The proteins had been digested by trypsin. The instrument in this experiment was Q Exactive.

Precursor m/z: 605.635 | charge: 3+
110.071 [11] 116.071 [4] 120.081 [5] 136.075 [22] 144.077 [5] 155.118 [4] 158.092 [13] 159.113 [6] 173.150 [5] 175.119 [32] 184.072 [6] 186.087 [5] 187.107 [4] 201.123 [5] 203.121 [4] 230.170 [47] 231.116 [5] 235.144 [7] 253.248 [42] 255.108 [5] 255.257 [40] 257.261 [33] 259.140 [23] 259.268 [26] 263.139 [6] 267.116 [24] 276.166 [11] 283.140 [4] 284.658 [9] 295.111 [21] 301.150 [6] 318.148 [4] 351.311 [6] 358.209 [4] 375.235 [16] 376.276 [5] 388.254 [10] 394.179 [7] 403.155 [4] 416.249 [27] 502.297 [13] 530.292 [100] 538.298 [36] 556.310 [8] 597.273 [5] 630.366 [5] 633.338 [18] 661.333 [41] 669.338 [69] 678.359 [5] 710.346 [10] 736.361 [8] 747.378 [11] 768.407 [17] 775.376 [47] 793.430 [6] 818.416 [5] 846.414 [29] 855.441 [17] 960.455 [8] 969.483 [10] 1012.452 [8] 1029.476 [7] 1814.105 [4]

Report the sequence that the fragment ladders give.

The uncharged mass of the precursor at m/z 605.635 (3+) is 1813.883 Da.

In the y series, reading runs from the C-terminus and begins at water plus a proton (19.018):
y1 175.119: +156.101 = R
y2 276.166: +101.047 = T
y3 375.235: +99.069 = V
y4 538.298: +163.063 = Y
y5 669.338: +131.040 = M
y6 768.407: +99.069 = V
y7 855.441: +87.034 = S
y8 969.483: +114.042 = N
Remainder from the last y ion to MH+: 845.41 = unidentified residues

We read the b series from the N-terminus, starting from a proton (1.007):
b1 416.249: +415.242 = W with the terminal +229.16
b2 530.292: +114.043 = N
b3 661.333: +131.041 = M
b4 775.376: +114.043 = N
b5 846.414: +71.038 = A
b6 960.455: +114.041 = N

For the matched peptide, [TMT6plex]-WNMNANSVMYVTR, the calculated mass is 1813.881 Da.

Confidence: near certain
Interpreted peaks:
136.075: imm(Y)
158.092: y1-NH3
159.113: int SV-CO
175.119: y1
186.087: int NA
187.107: int SV
201.123: int VT
203.121: int VM-CO
230.170: tag ion
231.116: int VM
235.144: int YV-CO
259.140: y2-NH3
263.139: int YV
267.116: int MY-CO
276.166: y2
283.140: int NSV-H2O
295.111: int MY
301.150: int NSV
318.148: int SVM
358.209: y3-NH3
375.235: y3
388.254: a1
394.179: int VMY
416.249: b1
502.297: a2
530.292: b2
538.298: y4
633.338: a3
661.333: b3
669.338: y5
747.378: a4
768.407: y6
775.376: b4
818.416: a5
846.414: b5
855.441: y7
960.455: b6
969.483: y8
1029.476: b7-H2O